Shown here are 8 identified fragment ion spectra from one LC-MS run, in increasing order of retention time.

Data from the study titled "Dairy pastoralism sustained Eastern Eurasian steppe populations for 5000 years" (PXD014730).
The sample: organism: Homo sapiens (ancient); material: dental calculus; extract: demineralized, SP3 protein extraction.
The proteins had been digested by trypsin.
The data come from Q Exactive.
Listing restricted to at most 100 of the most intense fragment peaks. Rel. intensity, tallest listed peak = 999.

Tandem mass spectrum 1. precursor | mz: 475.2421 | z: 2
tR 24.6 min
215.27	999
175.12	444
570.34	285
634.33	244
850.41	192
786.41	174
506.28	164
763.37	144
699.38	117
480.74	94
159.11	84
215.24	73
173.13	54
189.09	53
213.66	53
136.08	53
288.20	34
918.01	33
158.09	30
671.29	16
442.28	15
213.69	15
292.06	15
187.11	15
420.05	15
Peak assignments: 175.12 -> y1, 288.20 -> y2, 506.28 -> y4, 634.33 -> y6, 763.37 -> y7, 850.41 -> y8, 187.11 -> b2, 158.09 -> y1-NH3, 442.28 -> y4-CH4SO, 570.34 -> y6-CH4SO, 699.38 -> y7-CH4SO, 786.41 -> y8-CH4SO, 159.11 -> a2
Assignment: VSEGAAM[+15.9949]IR - 0.99
Elemental formula: C38H68N12O14S; Precursor mass error: -0.2 ppm; Intensity explained: 57%; Neutral mass: 948.470 Da

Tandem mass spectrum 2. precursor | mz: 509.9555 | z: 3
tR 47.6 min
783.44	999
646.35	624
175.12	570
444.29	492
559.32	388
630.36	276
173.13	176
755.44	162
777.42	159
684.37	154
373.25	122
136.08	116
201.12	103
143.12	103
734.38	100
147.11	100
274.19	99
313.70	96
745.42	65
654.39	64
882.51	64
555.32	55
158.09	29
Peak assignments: 175.12 -> y1, 274.19 -> y2, 373.25 -> y3, 444.29 -> y4, 559.32 -> y5, 646.35 -> y6, 745.42 -> y7, 555.32 -> b5, 654.39 -> b6, 783.44 -> b7, 882.51 -> b8, 158.09 -> y1-NH3, 755.44 -> a7
Assignment: VGIREVEVSDAVVR - 0.99
Elemental formula: C65H114N20O22; Precursor mass error: +2.0 ppm; Intensity explained: 73%; Neutral mass: 1526.845 Da

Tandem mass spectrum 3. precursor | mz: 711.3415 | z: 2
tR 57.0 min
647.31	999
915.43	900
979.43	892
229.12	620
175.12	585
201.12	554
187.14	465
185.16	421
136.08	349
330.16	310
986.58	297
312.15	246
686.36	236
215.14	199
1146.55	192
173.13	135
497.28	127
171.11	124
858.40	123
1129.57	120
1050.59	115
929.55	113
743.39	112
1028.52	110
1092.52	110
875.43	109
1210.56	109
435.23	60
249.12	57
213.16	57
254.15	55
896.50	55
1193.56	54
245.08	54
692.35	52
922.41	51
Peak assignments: 175.12 -> y1, 692.35 -> y5, 922.41 -> y7, 979.43 -> y8, 1092.52 -> y9, 1193.56 -> y10, 229.12 -> b2, 330.16 -> b3, 743.39 -> y6-CH4SO, 915.43 -> y8-CH4SO, 1028.52 -> y9-CH4SO, 1129.57 -> y10-CH4SO, 312.15 -> b3-H2O, 201.12 -> a2
Assignment: VETLGDDIAWM[+15.9949]R - 0.98
Elemental formula: C61H96N16O21S; Precursor mass error: +2.0 ppm; Intensity explained: 51%; Neutral mass: 1420.668 Da

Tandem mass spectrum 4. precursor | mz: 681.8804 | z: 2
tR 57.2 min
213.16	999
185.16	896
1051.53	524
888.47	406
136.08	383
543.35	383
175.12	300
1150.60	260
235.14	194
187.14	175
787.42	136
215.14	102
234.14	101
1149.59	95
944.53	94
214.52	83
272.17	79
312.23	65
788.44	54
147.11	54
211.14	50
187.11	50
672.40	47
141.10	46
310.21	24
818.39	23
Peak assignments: 147.11 -> y1, 234.14 -> y2, 543.35 -> y5, 787.42 -> y7, 888.47 -> y8, 1051.53 -> y9, 1150.60 -> y10, 213.16 -> b2, 312.23 -> b3, 185.16 -> a2, 187.11 -> VS internal, 211.14 -> PL internal, 310.21 -> PLV internal, 136.08 -> immonium Y
Assignment: VLVYTDEPLVSK - 0.99
Elemental formula: C63H103N13O20; Precursor mass error: +1.5 ppm; Intensity explained: 77%; Neutral mass: 1361.746 Da

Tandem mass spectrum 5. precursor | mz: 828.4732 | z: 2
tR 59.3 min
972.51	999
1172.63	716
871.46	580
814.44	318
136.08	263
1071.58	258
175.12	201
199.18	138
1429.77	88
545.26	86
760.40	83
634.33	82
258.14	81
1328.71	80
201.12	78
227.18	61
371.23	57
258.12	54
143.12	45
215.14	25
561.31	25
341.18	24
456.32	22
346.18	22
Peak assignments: 175.12 -> y1, 814.44 -> y8, 871.46 -> y9, 972.51 -> y10, 1071.58 -> y11, 1172.63 -> y12, 1328.71 -> y14, 1429.77 -> y15, 227.18 -> b2, 199.18 -> a2, 201.12 -> VT internal, 215.14 -> LT internal, 258.14 -> TGV internal, 371.23 -> LTGV internal
Assignment: LLTGVTVTGPVTSPTGR - 0.99
Elemental formula: C72H126N20O24; Precursor mass error: +3.9 ppm; Intensity explained: 84%; Neutral mass: 1654.932 Da

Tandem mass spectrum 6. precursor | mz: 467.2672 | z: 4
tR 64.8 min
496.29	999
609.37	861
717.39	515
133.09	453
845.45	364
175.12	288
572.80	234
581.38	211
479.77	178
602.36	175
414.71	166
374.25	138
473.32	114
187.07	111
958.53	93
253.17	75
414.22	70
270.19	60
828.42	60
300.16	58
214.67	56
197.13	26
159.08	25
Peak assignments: 175.12 -> y1, 374.25 -> y3, 473.32 -> y4, 717.39 -> y6, 845.45 -> y7, 958.53 -> y8, 479.77 -> y8(2+), 572.80 -> y10(2+), 270.19 -> b2, 496.29 -> b4, 609.37 -> b5, 828.42 -> y7-NH3, 414.22 -> y7-H2O(2+), 414.71 -> y7-NH3(2+), 253.17 -> b2-NH3, 581.38 -> a5, 159.08 -> GE-CO internal, 187.07 -> GE internal, 300.16 -> LGE internal
Assignment: LRPEILGEIQEDVAKR - 0.98
Elemental formula: C81H140N24O26; Precursor mass error: +1.4 ppm; Intensity explained: 87%; Neutral mass: 1865.040 Da

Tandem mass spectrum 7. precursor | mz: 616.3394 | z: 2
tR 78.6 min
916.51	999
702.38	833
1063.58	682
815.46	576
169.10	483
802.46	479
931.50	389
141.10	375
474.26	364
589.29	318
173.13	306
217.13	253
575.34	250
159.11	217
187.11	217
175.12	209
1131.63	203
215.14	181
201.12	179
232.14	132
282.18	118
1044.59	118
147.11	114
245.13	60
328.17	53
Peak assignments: 175.12 -> y1, 232.14 -> y2, 474.26 -> y4, 589.29 -> y5, 702.38 -> y6, 815.46 -> y7, 916.51 -> y8, 1063.58 -> y9, 169.10 -> b2, 141.10 -> a2, 215.14 -> TI internal, 217.13 -> PF-CO internal, 245.13 -> PF internal
Assignment: APFTILDLEGR - 0.99
Elemental formula: C56H90N14O17; Precursor mass error: +2.8 ppm; Intensity explained: 67%; Neutral mass: 1230.664 Da
Probably co-isolated: VSLENLTDVLK, 2+, precursor 615.85. Ions: 147.11 -> y1, 187.11 -> b2, 575.34 -> y5, 802.46 -> y7, 931.50 -> y8, 1044.59 -> y9, 1131.63 -> y10

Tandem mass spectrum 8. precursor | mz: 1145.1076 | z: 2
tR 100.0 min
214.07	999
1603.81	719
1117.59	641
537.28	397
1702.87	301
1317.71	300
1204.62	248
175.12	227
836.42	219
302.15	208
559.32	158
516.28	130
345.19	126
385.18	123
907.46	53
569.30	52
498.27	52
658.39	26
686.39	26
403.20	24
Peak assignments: 175.12 -> y1, 537.28 -> y5, 836.42 -> y8, 907.46 -> y9, 1117.59 -> y11, 1204.62 -> y12, 1317.71 -> y13, 1603.81 -> y16, 1702.87 -> y17, 686.39 -> b7, 302.15 -> y3-NH3, 569.30 -> b6-H2O, 658.39 -> a7, 403.20 -> PGFT internal, 516.28 -> PGFTL internal
Assignment: APGFTLVGNDLSPIALADFAGSR - 0.90
Elemental formula: C103H161N27O32; Precursor mass error: +9.0 ppm; Intensity explained: 71%; Neutral mass: 2288.201 Da